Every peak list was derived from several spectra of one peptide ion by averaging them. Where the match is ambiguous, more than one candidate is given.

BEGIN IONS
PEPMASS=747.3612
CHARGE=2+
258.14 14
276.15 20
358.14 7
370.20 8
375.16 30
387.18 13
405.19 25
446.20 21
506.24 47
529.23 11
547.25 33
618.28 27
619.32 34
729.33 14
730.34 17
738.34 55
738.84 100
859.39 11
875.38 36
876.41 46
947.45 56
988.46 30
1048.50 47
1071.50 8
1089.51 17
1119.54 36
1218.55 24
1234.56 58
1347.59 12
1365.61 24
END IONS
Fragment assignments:
  276.15 y2
  405.19 y3
  506.24 y4
  619.32 y5
  876.41 y7
  947.45 y8
  1048.50 y9
  1119.54 y10
  1234.56 y11
  1365.61 y12
  375.16 b3
  446.20 b4
  547.25 b5
  618.28 b6
  875.38 b8
  988.46 b9
  1089.51 b10
  1218.55 b11
  1347.59 b12
  258.14 y2-18
  387.18 y3-18
  859.39 y7-17
  358.14 b3-17
  529.23 b5-18
  1071.50 b10-18
  738.34 p-18^2
  738.84 p-17^2
Possible identities: {"KMDATAQELTEEK": "99%"}
Elemental formula: C61H104N16O25S | Monoisotopic mass: 1492.7079 Da | Bonds covered: 11 of 12 | Protein match: Malate dehydrogenase, cytoplasmic (Q08062) | Position in protein: 312-324 | Organism: Zea mays

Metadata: Sample origin: Zea mays. Precursor fragmentation: CID.